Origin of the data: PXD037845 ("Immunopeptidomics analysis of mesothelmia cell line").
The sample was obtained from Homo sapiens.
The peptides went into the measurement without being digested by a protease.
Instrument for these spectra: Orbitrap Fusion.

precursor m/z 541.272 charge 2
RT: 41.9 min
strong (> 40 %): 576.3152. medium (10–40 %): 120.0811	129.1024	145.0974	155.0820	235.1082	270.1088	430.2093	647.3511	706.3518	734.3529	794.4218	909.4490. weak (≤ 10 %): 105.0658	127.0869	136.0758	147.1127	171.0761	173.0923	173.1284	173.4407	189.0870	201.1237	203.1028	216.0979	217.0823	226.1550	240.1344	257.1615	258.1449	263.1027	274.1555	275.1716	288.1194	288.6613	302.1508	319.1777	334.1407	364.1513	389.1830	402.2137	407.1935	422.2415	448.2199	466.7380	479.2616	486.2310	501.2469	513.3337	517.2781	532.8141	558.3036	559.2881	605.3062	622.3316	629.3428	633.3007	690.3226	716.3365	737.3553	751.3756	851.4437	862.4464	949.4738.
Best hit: ATDFAPGFQK
Chance of being right: 99%
Elemental formula: C50H72N12O15
Matched intensity: 67%
Cleavages seen: 8 of 9
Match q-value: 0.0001
Species: Homo sapiens
Ion assignments: 147.1127 y1 +K; 275.1716 y2 +Q; 422.2415 y3 +F; 479.2616 y4 +G; 576.3152 y5 +P; 288.6613 y5^2; 647.3511 y6 +A; 794.4218 y7 +F; 909.4490 y8 +D; 173.0923 b2 +AT; 288.1194 b3 +D; 129.1024 y1-18; 257.1615 y2-18; 258.1449 y2-17; 559.2881 y5-17; 155.0820 b2-18; 270.1088 b3-18; 145.0974 a2; 189.0870 int. TD-28; 217.0823 int. TD; 235.1082 int. DF-28; 263.1027 int. DF; 302.1508 int. PGF; 334.1407 int. DFA; 364.1513 int. TDF; 430.2093 int. PGFQ; 120.0811 F immonium